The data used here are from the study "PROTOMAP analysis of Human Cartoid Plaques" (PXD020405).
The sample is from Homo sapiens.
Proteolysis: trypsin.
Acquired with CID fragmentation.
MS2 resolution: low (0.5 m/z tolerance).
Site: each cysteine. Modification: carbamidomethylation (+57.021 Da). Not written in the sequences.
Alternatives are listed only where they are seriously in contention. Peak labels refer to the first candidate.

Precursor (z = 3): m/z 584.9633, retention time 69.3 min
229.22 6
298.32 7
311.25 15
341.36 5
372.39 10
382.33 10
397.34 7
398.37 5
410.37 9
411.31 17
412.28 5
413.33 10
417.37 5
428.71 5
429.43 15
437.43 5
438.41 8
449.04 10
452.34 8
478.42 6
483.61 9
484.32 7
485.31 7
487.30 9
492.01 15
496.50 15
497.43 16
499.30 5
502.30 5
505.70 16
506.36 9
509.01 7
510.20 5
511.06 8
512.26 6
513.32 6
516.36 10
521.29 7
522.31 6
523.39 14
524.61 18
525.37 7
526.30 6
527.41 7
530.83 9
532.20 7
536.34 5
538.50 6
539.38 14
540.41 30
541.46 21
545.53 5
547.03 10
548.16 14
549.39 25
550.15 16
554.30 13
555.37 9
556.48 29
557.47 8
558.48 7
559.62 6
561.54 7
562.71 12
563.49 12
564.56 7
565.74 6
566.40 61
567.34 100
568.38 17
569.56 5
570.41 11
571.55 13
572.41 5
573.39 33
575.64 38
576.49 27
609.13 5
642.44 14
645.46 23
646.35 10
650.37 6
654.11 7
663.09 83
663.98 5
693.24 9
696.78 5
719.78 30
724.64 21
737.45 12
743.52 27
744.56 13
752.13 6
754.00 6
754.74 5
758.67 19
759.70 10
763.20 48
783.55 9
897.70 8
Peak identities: 397.34 -> y3 +SYK; 642.44 -> y6 +ASS; 743.52 -> y7 +T; 372.39 -> y7²⁺; 428.71 -> y8²⁺ +I; 663.09 -> y12²⁺; 719.78 -> y13²⁺ +I; 763.20 -> y14²⁺ +S; 229.22 -> b2 +NN; 505.70 -> b9²⁺; 556.48 -> b10²⁺ +T; 744.56 -> y7 iso1
Match: NNSIPDKQITASSSYK
Confidence: 0.99
PTMs: none; Theoretical neutral mass: 1751.8690 Da; Mass error: -0.5 ppm; Matched intensity: 21%; Bonds covered: 7 of 15; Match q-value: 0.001; Protein: Lactadherin (MFGE8, Q08431); Position in protein: 238-253; Species: Homo sapiens; Measured neutral mass: 1751.868 Da; Residues whose order the peaks leave open: P5-Q8, A11-S13, S14-K16